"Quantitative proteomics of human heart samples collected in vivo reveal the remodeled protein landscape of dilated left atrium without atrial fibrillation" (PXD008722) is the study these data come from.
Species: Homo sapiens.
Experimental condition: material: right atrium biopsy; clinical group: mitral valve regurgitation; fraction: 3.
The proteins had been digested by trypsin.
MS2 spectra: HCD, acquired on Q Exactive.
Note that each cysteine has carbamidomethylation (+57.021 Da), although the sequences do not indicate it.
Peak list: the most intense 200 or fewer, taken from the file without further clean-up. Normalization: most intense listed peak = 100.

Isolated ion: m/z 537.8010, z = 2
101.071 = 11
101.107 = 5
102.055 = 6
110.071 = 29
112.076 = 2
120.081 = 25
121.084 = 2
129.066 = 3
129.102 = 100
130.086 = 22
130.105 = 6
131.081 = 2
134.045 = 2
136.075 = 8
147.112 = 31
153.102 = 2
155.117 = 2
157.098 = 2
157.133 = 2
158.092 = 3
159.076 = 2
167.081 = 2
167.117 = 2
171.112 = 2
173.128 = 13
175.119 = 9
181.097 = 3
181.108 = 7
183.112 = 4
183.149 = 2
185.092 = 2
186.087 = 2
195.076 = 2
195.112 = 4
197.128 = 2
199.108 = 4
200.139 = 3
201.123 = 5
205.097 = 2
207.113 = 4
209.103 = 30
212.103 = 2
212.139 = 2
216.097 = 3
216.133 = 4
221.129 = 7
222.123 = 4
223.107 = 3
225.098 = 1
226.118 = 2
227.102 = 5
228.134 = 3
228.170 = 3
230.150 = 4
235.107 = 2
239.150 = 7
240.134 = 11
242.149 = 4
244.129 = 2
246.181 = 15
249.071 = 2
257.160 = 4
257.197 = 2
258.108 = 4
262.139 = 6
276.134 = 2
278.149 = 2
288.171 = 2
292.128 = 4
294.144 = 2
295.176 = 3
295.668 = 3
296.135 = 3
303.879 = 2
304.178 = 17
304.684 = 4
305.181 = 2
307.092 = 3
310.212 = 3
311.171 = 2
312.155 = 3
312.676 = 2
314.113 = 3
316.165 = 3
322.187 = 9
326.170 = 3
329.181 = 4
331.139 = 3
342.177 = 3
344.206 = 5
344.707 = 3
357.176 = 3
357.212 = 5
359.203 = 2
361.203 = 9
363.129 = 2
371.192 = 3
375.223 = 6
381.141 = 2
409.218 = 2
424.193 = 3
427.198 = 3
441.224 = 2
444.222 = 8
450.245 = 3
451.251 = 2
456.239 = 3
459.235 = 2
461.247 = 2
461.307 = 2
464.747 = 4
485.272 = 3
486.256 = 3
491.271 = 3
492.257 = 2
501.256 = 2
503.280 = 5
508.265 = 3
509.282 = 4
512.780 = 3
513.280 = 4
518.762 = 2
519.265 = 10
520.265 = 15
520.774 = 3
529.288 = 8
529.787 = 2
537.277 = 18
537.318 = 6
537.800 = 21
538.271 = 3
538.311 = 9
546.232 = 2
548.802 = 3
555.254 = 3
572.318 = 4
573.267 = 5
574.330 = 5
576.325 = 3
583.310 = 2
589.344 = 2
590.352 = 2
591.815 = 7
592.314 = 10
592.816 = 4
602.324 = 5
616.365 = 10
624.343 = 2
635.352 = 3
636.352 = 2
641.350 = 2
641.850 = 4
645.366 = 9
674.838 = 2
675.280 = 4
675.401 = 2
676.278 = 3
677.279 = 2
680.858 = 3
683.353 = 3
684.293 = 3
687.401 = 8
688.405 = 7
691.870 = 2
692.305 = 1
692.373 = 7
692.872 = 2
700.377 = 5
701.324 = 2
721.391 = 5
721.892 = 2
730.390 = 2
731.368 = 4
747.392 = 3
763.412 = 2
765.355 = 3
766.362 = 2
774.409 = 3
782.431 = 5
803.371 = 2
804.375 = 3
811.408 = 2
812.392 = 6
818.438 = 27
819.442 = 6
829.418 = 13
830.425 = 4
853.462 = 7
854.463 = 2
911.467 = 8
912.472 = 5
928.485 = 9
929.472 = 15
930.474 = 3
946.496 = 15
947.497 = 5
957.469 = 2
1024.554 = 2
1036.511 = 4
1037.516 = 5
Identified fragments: immonium Q = 101.071, a1 = 101.107, immonium E = 102.055, y1-H2O = 129.102, y1-NH3 = 130.086, y1-H2O isotope = 130.105, y1 = 147.112, y2-H2O = 228.170, b2-H2O = 239.150, b2-NH3 = 240.134, y2 = 246.181, b2 = 257.160, b4-NH3^2 = 278.149, b5-NH3^2 = 342.177, int(QEV) = 357.176, y3-H2O = 357.212, int(LQE) = 371.192, y3 = 375.223, b3-H2O = 441.224, int(QW[Oxidation]L) = 444.222, b3 = 459.235, b7^2 = 464.747, y4-H2O = 485.272, y4-NH3 = 486.256, y4 = 503.280, precursor-NH3^2 = 529.288, precursor-NH3^2 isotope = 529.787, precursor^2 = 537.800, b4 = 572.318, int(W[Oxidation]LQE) = 573.267, y5 = 616.365, b5-NH3 = 683.353, b5 = 700.377, b6-H2O = 811.408, b6-NH3 = 812.392, y6 = 818.438, y6 isotope = 819.442, b6 = 829.418, b6 isotope = 830.425, b7-NH3 = 911.467, b7-NH3 isotope = 912.472, b7 = 928.485, y7-NH3 = 929.472, y7-NH3 isotope = 930.474, y7 = 946.496, y7 isotope = 947.497
Proposed peptide: KQW[Oxidation]LQEVK
Confidence in the match: 0.90
Molecular formula: C49H79N13O14
Monoisotopic mass: 1073.5869 Da
Share of listed intensity explained: 41%
Cleavages seen: 7 of 7
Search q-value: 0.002
Protein match: Aspartate aminotransferase, mitochondrial (GOT2, P00505)
Measured neutral mass: 1073.587 Da
Stretches of unproven order: none